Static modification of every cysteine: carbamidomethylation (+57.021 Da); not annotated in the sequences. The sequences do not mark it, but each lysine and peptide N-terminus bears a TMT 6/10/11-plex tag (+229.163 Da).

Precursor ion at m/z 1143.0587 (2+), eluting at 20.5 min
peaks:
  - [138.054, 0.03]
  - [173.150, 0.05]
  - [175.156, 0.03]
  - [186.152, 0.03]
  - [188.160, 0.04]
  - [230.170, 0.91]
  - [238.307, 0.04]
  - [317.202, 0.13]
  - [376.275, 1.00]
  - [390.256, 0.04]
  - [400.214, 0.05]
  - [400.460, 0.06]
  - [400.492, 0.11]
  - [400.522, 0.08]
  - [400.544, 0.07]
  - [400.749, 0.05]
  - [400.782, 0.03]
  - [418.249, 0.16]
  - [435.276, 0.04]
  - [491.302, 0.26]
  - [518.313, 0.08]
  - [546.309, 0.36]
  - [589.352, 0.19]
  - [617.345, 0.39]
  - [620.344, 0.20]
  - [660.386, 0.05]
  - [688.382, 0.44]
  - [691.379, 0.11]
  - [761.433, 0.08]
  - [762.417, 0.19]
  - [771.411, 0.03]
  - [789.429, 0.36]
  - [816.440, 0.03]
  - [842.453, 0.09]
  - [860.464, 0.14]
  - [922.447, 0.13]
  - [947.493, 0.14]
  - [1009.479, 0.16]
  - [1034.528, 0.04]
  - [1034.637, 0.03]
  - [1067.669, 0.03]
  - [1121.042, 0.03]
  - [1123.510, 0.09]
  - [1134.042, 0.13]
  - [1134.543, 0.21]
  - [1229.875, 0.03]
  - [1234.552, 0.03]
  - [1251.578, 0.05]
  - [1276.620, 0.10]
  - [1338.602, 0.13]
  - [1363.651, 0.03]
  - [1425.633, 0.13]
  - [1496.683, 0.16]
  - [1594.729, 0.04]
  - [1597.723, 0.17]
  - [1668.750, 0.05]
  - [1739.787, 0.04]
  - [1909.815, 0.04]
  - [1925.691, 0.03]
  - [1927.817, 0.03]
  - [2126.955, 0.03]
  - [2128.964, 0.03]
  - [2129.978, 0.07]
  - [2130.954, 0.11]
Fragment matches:
ion	m/z
y1	376.275
y2	491.302
y3	620.344
y4	691.379
y5	762.417
y6	922.447
y7	1009.479
y8	1123.510
y9	1251.578
y10	1338.602
y11	1425.633
y12	1496.683
y13	1597.723
y14	1668.750
y15	1739.787
b1	317.202
b2	418.249
b3	546.309
b4	617.345
b5	688.382
b6	789.429
b7	860.464
b8	947.493
b9	1034.528
b11	1276.620
b12	1363.651
b14	1594.729
b17	1909.815
y9-NH3	1234.552
b6-H2O	771.411
b7-H2O	842.453
a2	390.256
a3	518.313
a4	589.352
a5	660.386
a6	761.433
precursor-H2O^2+	1134.042
precursor-NH3^2+	1134.543
tag ion	230.170
Top candidate: STQAATASSQNSCAAEDK - 0.99
Mods: only the fixed ones
Elemental formula: C85[13C]8H155N25[15N]2O37S
Precursor mass error: +0.9 ppm
Share of listed intensity explained: 86%
Precursor neutral mass: 2284.103 Da

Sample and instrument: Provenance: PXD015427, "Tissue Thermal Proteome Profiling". The origin of the sample is Rattus norvegicus. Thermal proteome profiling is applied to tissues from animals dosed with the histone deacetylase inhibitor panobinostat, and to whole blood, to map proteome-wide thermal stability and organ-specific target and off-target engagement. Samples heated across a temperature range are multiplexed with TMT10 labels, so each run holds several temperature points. Digested with trypsin. Instrument used: Q Exactive. Fragmentation used: HCD.